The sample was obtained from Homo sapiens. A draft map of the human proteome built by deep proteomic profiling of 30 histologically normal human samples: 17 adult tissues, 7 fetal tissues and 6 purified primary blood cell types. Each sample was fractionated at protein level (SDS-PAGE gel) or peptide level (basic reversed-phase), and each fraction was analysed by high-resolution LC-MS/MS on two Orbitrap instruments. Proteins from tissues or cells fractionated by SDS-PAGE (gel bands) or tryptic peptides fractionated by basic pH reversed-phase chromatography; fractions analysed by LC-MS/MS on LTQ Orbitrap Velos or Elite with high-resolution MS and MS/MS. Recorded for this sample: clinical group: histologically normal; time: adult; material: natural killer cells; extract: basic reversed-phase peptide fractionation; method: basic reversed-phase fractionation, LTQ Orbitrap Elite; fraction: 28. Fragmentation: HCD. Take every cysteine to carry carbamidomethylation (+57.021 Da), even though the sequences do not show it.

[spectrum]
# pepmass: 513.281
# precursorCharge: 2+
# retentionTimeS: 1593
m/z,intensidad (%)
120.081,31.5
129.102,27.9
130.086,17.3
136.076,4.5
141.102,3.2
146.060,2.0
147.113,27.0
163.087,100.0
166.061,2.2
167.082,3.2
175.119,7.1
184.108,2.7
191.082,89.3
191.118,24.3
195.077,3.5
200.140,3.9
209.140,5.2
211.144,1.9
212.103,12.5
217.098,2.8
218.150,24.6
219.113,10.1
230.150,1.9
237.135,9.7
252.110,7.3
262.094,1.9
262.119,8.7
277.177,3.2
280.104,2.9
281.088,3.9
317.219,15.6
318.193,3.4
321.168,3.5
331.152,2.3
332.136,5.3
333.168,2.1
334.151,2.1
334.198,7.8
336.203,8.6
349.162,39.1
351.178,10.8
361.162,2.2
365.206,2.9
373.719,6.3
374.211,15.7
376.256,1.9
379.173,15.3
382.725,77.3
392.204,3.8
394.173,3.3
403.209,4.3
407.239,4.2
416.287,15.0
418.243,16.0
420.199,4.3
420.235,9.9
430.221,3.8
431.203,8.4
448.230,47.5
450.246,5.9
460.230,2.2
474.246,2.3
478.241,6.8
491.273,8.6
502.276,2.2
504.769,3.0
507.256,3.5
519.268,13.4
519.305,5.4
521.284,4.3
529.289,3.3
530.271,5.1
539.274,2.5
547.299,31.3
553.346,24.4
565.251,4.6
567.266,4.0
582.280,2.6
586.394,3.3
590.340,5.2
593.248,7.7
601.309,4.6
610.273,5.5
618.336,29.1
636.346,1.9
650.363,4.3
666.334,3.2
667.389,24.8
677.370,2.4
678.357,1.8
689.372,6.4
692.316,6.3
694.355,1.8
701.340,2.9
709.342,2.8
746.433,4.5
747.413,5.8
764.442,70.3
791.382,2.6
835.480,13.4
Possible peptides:
1. [Carbamyl]-FAPNHVVAK (confidence 0.99)
Modifications: carbamylation on the N-terminus | Molecular formula: C47H72N14O12 | Theoretical neutral mass: 1024.5454 Da | Bond coverage: 8 of 8 | From protein: Large ribosomal subunit protein eL20 (RPL18A, Q02543) | Protein positions: 33-41 | Protein's organism: Homo sapiens | Neutral mass: 1024.547 Da
Peak annotations:
mz,ion
147.113,y1
218.150,y2
317.219,y3
416.287,y4
553.346,y5
277.177,y5++
667.389,y6
334.198,y6++
764.442,y7
382.725,y7++
835.480,y8
418.243,y8++
191.082,b1
262.119,b2
610.273,b5
709.342,b6
129.102,y1-H2O
130.086,y1-NH3
200.140,y2-H2O
650.363,y6-NH3
747.413,y7-NH3
374.211,y7-NH3++
593.248,b5-NH3
692.316,b6-NH3
791.382,b7-NH3
163.087,a1
582.280,a5
504.769,parent-NH3++
184.108,internal PN-CO
209.140,internal HV-CO
212.103,internal PN
237.135,internal HV
252.110,internal NH
336.203,internal HVV
349.162,internal PNH
351.178,internal NHV
407.239,internal HVVA
420.199,internal APNH
448.230,internal PNHV
450.246,internal NHVV
547.299,internal PNHVV
618.336,internal PNHVVA
120.081,immonium F